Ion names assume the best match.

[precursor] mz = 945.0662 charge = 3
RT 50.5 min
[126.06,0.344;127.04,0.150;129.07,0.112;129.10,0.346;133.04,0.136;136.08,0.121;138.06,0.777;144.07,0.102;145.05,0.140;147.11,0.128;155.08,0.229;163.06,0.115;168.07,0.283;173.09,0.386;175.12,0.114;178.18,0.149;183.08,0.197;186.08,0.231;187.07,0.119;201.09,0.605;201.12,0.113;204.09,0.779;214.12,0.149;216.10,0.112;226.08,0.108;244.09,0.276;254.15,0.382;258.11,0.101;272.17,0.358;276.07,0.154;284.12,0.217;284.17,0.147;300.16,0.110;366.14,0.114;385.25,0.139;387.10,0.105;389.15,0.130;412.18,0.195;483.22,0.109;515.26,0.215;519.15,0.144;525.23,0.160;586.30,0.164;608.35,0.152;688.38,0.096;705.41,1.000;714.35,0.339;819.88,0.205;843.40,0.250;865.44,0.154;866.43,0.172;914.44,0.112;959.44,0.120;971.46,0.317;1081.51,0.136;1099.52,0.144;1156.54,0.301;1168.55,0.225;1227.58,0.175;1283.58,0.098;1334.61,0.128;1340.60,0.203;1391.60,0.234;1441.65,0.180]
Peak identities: 705.41 -> y6, 201.09 -> b2, 173.09 -> a2, 129.10 -> y1-H2O, 1168.55 -> y10, 1340.60 -> y12, 183.08 -> b2-H2O, 1441.65 -> y13, 525.23 -> b5-H2O, 865.44 -> y7, 608.35 -> y5, 284.17 -> y2, 519.15 -> int NEC[Carbamidomethyl]D, 1081.51 -> y9, 133.04 -> Imm-C(cam), 389.15 -> int C[Carbamidomethyl]DI, 147.11 -> y1, 300.16 -> b3, 1283.58 -> y11, 688.38 -> y6-NH3
Candidate: EAVNEC[Carbamidomethyl]DIAETC[Carbamidomethyl]TGDSSQ[Deamidated]C[Carbamidomethyl]PPNLHK - strong
Monoisotopic mass: 2832.1637 Da
Error: +4.6 ppm
Explained intensity: 34%
Bonds covered: 12 of 24
Observed mass: 2832.177 Da

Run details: Recorded for this sample: organism: Mus musculus; material: brain; treatment: untreated; extract: MAX glycopeptide enrichment. Proteins were digested with trypsin. The spectra come from Orbitrap Fusion Lumos, and fragmentation was by HCD.